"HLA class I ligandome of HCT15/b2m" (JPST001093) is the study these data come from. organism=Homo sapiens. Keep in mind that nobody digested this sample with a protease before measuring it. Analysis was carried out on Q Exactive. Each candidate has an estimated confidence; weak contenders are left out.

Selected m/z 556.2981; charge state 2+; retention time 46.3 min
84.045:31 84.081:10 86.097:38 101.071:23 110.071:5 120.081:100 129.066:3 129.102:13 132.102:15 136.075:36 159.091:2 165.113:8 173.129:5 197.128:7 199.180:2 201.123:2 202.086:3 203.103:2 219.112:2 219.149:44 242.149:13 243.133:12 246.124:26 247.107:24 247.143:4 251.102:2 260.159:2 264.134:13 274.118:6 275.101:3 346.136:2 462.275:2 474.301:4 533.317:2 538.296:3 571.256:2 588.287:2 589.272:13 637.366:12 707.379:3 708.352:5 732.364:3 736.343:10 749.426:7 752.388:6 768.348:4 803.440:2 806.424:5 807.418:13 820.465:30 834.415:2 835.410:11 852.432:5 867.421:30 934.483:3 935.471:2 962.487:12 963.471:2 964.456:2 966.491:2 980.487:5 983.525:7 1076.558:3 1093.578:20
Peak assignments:
- 132.10: y_1 +L
- 260.16: y_2 +Q
- 749.43: y_6
- 820.47: y_7 +A
- 983.53: y_8 +Y
- 852.43: b_7
- 980.49: b_8 +Q
- 242.15: y_2-H2O
- 243.13: y_2-NH3
- 803.44: y_7-NH3
- 966.49: y_8-NH3
- 274.12: b_2-H2O
- 275.10: b_2-NH3
- 346.14: b_3-NH3
- 588.29: b_5-H2O
- 589.27: b_5-NH3
- 736.34: b_6-NH3
- 834.42: b_7-H2O
- 835.41: b_7-NH3
- 962.49: b_8-H2O
- 963.47: b_8-NH3
- 101.07: a_1
- 264.13: a_2
- 219.15: internal-FV-CO
- 247.14: internal-FV
- 84.05: immonium Q-NH3
- 86.10: immonium L/I
- 120.08: immonium F
- 136.08: immonium Y
Peptide matches:
1. QYASRFVQL [99%]
Mods: none
Elemental formula: C51H78N14O14
Calculated monoisotopic mass: 1110.5822 Da
Precursor mass error: -0.5 ppm
Explained intensity: 65%
Cleavages seen: 5 of 8
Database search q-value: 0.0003
From protein: Serine/threonine-protein kinase PLK4 (PLK4, O00444)
Taxon: Homo sapiens
Observed mass: 1110.582 Da
Stretches of unproven order: S4-V7